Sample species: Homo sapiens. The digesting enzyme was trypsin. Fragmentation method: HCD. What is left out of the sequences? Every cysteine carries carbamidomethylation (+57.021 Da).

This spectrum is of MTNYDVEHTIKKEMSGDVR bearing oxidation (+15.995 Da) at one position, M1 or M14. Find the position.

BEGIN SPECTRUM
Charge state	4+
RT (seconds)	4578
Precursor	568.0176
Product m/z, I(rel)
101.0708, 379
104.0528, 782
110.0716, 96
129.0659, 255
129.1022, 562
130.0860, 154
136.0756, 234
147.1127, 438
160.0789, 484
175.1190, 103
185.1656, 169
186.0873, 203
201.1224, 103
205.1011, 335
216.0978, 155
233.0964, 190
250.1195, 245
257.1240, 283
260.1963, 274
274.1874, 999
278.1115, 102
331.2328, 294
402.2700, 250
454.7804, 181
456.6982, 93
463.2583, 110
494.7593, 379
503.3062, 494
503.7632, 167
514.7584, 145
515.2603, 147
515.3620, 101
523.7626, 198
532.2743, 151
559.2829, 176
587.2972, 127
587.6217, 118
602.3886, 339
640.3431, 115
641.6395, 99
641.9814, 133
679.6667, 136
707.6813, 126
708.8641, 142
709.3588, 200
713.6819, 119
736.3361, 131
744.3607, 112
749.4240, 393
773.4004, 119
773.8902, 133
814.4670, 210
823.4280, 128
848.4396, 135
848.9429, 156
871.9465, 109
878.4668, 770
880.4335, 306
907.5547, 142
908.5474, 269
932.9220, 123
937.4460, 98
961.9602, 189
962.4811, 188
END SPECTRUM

The modification is located at M14, i.e. MTNYDVEHTIKKEM[Oxidation]SGDVR. M14 accounts for b2+ at 233.0964, y15++ at 880.4335 and y16++ at 961.9602, which M1 cannot do.

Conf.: confident, 99%
Matched peaks:
104.0528 → immonium M
110.0716 → immonium H
136.0756 → immonium Y
175.1190 → y1+
205.1011 → a2+
233.0964 → b2+
274.1874 → y2+
515.2603 → y5-H2O+
587.2972 → y15+++
640.3431 → y11++
641.6395 → y16+++
679.6667 → y17+++
708.8641 → y12++
773.4004 → y13++
848.4396 → y15-CH4SO++
848.9429 → y15-CH4SO++ M+1
880.4335 → y15++
937.4460 → y8+
961.9602 → y16++